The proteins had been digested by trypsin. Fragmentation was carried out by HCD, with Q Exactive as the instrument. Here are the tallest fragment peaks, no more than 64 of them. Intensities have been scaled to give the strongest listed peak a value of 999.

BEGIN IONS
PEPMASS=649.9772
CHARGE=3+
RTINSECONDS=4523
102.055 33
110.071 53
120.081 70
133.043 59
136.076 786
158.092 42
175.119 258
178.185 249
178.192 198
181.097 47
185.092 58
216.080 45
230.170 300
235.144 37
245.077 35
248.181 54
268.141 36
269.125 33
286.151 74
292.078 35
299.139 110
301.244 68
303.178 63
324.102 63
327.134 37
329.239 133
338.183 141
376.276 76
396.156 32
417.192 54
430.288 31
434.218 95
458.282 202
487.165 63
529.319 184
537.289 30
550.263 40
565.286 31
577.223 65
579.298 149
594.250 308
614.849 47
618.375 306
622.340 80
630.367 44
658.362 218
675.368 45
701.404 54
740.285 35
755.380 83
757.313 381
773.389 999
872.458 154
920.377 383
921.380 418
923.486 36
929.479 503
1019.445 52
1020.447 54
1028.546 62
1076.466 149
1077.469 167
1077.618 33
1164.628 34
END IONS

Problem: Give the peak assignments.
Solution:
175.12	y1 +R
303.18	y2 +Q
434.22	y3 +M
594.25	y4 +C(+57.02)
757.31	y5 +Y
920.38	y6 +Y
1019.45	y7 +V
1076.47	y8 +G
329.24	b1 +(+229.16)-V
458.28	b2 +E
529.32	b3 +A
658.36	b4 +E
773.39	b5 +D
872.46	b6 +V
929.48	b7 +G
1028.55	b8 +V
158.09	y1-NH3
286.15	y2-NH3
417.19	y3-NH3
577.22	y4-NH3
740.29	y5-NH3
755.38	b5-H2O
301.24	a1
430.29	a2
630.37	a4
245.08	internal ED
292.08	internal C(+57.02)M
299.14	internal YY-CO
324.10	internal YC(+57.02)
327.13	internal YY
487.17	internal YYC(+57.02)
102.06	Imm-E
133.04	Imm-C(cam)
136.08	Imm-Y
230.17	cleaved tag
921.38	y6 13C
1020.45	y7 13C
1077.47	y8 13C

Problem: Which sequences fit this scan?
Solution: (+229.16)-VEAEDVGVYYC(+57.02)MQR - very high

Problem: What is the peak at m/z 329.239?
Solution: m/z 329.239 is assigned as b1, that is, the first residue (V), charge 1+.